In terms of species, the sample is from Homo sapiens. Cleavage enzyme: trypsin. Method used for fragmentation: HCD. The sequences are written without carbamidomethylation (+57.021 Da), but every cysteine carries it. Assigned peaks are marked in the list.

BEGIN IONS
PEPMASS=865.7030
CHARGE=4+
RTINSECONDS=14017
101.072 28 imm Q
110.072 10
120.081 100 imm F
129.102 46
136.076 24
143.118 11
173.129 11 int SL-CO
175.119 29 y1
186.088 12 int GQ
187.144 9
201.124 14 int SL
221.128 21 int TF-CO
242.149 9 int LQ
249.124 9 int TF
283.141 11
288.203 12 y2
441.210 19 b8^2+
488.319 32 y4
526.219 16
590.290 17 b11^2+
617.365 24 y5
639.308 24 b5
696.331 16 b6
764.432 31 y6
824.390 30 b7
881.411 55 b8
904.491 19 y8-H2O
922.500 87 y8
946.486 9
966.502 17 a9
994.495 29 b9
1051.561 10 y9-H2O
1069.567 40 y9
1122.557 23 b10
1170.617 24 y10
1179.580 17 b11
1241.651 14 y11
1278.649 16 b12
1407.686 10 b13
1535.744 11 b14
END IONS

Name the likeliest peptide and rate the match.
1) [Gln->pyro-Glu]-QREELGQGLQGVEQKVQSLQATFGTFESILR, high